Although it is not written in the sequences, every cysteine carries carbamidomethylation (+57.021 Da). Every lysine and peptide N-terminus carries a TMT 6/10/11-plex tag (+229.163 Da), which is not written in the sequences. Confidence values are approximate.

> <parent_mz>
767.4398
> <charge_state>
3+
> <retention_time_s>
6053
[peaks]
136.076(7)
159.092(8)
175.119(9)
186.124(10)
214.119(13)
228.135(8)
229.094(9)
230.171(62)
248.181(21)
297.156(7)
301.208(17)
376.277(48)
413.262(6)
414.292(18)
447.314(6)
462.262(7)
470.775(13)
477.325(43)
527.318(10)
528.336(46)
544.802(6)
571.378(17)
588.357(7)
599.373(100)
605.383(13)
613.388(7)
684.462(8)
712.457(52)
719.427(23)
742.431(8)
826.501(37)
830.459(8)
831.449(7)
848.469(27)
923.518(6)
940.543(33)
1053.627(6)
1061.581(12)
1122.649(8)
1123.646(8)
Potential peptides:
  ALNALNNLSVNVENQTK, almost certain, 99%
Molecular formula: C93[13C]8H172N26[15N]2O32 | Precursor error: +3.2 ppm | Backbone bonds with an ion: 14 of 16 | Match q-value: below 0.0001 | Protein match: Armadillo repeat-containing protein 10 (Armc10, Q9D0L7) | Taxon: Mus musculus | Neutral mass: 2299.298 Da
Fragment matches: 376.277 -> y_1; 477.325 -> y_2; 605.383 -> y_3; 719.427 -> y_4; 848.469 -> y_5; 1061.581 -> y_7; 301.208 -> b_1; 414.292 -> b_2; 528.336 -> b_3; 599.373 -> b_4; 712.457 -> b_5; 826.501 -> b_6; 940.543 -> b_7; 1053.627 -> b_8; 588.357 -> y_3-NH3; 830.459 -> y_5-H2O; 831.449 -> y_5-NH3; 923.518 -> b_7-NH3; 1122.649 -> b_9-H2O; 571.378 -> a_4; 684.462 -> a_5; 186.124 -> int. VN-CO; 214.119 -> int. VN; 228.135 -> int. LN; 229.094 -> int. NN; 230.171 -> tag ion; 1123.646 -> b_9-H2O iso1

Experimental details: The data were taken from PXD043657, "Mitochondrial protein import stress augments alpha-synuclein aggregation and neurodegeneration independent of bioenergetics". The biological source of the sample is Mus musculus. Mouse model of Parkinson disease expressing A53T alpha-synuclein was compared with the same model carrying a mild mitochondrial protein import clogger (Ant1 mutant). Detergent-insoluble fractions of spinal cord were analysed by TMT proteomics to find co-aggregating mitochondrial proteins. Recorded for this sample: material: spinal cord, Triton X-100 insoluble fraction; extract: 0.5% Triton X-100 insoluble fraction. The enzyme used for digestion was trypsin. MS/MS acquired on Orbitrap Fusion Lumos.